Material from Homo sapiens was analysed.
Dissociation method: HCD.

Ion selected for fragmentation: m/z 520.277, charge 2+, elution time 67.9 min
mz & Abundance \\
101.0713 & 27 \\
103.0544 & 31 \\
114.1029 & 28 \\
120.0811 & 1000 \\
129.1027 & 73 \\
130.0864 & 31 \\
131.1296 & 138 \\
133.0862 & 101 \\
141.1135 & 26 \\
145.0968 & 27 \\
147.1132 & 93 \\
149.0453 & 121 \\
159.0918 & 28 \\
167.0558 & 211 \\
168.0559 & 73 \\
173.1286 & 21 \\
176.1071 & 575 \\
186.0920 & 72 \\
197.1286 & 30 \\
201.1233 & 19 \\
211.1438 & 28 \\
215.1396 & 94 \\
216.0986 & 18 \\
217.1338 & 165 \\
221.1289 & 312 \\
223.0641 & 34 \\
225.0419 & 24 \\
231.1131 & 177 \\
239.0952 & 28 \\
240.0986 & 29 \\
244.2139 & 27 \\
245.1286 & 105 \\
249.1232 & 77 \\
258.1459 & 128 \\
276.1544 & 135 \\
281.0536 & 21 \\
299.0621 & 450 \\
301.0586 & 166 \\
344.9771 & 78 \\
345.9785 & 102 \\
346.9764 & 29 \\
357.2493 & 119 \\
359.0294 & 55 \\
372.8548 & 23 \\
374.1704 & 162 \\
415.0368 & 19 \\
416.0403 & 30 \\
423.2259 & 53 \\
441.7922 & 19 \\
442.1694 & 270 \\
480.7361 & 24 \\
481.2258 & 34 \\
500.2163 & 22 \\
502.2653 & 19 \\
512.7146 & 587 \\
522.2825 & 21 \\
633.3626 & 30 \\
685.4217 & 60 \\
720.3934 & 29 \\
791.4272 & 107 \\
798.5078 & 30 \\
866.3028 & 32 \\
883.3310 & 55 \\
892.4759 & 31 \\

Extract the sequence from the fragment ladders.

The 2+ precursor ion, m/z 520.277, has neutral mass 1038.539 Da.

y series, read from the C-terminus, starting from water plus a proton (19.018):
y1 147.1132: +128.0954 = K
y2 276.1544: +129.0412 = E
y3 423.2259: +147.0715 = F
y5 633.3626: +210.1367 = a gap, perhaps L/I + P
y6 720.3934: +87.0308 = S
y7 791.4272: +71.0338 = A
y8 892.4759: +101.0487 = T
Mass difference, last y ion to MH+: 147.07 = F

From these steps alone: FTAS[gap 210.1367]FEK.

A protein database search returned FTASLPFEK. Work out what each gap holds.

210.1367 = LP (calculated 210.137)
The whole peptide comes to 1038.539 Da, against 1038.539 measured.

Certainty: secure
Annotated peaks:
ion	m/z
y1	147.11
y2	276.15
y3	423.23
y5	633.36
y6	720.39
y7	791.43
y8	892.48
b2	249.12
y1-H2O	129.10
y1-NH3	130.09
y2-H2O	258.15
b2-H2O	231.11
b5-H2O	502.27
a2	221.13
int. PFE	374.17
immonium F	120.08